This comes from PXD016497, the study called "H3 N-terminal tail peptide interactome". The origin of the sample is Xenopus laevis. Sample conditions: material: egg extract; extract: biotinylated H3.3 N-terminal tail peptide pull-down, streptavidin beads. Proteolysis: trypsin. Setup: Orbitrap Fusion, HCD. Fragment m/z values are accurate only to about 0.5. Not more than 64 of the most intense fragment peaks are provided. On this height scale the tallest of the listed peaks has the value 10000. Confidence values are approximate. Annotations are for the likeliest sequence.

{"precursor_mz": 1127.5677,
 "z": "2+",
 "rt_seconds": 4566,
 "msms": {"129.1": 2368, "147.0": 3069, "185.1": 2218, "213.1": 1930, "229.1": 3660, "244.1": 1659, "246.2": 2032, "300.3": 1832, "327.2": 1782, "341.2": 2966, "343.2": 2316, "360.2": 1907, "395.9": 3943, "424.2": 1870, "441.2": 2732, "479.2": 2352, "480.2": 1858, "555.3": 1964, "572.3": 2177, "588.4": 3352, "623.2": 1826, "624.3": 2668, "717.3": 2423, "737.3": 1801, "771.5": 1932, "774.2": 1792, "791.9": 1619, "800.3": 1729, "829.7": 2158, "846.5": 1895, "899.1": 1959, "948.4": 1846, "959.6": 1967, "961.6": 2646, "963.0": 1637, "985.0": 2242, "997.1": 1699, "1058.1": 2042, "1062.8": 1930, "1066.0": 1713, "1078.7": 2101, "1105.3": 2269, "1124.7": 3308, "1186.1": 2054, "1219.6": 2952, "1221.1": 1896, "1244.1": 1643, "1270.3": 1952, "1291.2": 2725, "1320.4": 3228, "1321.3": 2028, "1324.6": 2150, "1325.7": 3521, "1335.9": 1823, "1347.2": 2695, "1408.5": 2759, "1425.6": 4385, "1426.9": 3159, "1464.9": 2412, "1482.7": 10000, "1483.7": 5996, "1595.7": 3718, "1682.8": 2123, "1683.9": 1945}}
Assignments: 129.1 y1-18 | 147.0 y1 | 185.1 a2 | 213.1 b2 | 229.1 y2-17 | 246.2 y2 | 327.2 b3 | 341.2 y3-18 | 424.2 b4-17 | 441.2 b4 | 555.3 b5-17 | 572.3 b5 | 588.4 y6 | 717.3 y7 | 846.5 y8 | 961.6 y9 | 1124.7 y10 | 1219.6 y11-18 | 1324.6 y12 | 1425.6 y13 | 1482.7 y14 | 1483.7 y14 iso1 | 1595.7 y15 | 1682.8 y16 | 1683.9 y16 iso1
What it could be:
#1 VLNNMSIGTSLYDEEGATIVK: 99%
Mods: none
Molecular formula: C97H160N24O35S
Theoretical neutral mass: 2253.1199 Da
Error: +0.4 ppm
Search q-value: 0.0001
Protein's organism: Xenopus laevis
Neutral mass: 2253.121 Da
Order taken from the database: V1-L2, S10-L11, G16-I19